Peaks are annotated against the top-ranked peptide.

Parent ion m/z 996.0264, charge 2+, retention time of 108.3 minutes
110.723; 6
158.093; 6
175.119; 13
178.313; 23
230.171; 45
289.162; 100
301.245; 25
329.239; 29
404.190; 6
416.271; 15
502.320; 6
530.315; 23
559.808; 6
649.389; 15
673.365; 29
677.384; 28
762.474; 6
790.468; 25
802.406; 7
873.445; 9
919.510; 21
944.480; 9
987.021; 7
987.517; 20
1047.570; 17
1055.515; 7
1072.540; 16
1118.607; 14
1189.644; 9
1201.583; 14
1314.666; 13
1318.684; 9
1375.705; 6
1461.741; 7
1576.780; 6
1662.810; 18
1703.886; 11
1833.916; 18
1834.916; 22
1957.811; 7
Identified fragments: 158.093 y1-NH3, 175.119 y1, 230.171 whole tag, 289.162 y3, 301.245 a1, 329.239 b1, 404.190 y4, 416.271 b2, 502.320 a3, 530.315 b3, 649.389 a4, 673.365 y7, 677.384 b4, 762.474 a5, 790.468 b5, 802.406 y8, 873.445 y9, 919.510 b6, 944.480 y10, 987.021 p-H2O++, 987.517 p-NH3++, 1047.570 b7, 1055.515 y11-NH3, 1072.540 y11, 1118.607 b8, 1189.644 b9, 1201.583 y12, 1314.666 y13, 1318.684 b10, 1375.705 b11, 1461.741 y14, 1662.810 y16
Peptide matches:
1) [+229.1629]-VSNFLEQAAEGLVDGGR	high, 99%
Formula: C83[13C]4H140N23[15N]O29
Calculated mass: 1990.0323 Da
Error: +3.0 ppm
Share of listed intensity explained: 85%
Bond coverage: 14 of 16
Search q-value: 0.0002

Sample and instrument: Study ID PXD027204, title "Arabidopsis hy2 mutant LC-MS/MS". The sample was sourced from Arabidopsis thaliana. Sample conditions: strain: Col-4; material: seedlings; genotype: wild type; medium: half-strength Murashige and Skoog, 1% sucrose, agar; fraction: 5. The proteins were cleaved with trypsin. Note that the data were acquired on Orbitrap Fusion Lumos with HCD fragmentation.